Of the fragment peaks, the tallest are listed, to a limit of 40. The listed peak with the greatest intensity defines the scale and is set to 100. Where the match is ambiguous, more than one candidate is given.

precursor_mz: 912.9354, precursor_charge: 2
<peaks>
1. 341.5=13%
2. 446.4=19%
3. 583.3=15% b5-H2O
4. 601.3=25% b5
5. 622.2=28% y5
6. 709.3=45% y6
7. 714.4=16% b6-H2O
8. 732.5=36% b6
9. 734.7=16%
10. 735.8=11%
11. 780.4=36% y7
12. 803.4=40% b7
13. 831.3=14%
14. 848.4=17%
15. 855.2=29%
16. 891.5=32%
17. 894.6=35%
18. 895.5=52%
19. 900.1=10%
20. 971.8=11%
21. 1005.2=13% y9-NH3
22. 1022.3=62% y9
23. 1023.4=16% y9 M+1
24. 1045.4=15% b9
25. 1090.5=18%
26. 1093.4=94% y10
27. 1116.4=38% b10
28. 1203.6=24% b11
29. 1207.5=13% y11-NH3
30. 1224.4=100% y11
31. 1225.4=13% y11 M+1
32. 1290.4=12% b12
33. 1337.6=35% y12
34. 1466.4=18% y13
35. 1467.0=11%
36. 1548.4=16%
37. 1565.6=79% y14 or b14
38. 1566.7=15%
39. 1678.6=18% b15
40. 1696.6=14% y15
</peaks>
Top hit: KMVEIMANQASSC[Carbamidomethyl]DLK
Posterior probability: 99%
Chemical formula: C74H129N21O26S3; Calculated mass: 1823.8580 Da; Error: -0.9 ppm; Intensity explained: 72%; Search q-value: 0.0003; Measured neutral mass: 1823.856 Da; Residues the ladder does not order: M2-V3, N8-Q9, C13-L15

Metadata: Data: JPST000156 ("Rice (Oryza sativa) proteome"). This one is from Oryza sativa. Peptides were produced with trypsin as the protease. Spectra from LTQ Orbitrap. Fragment tolerance: 0.5 m/z.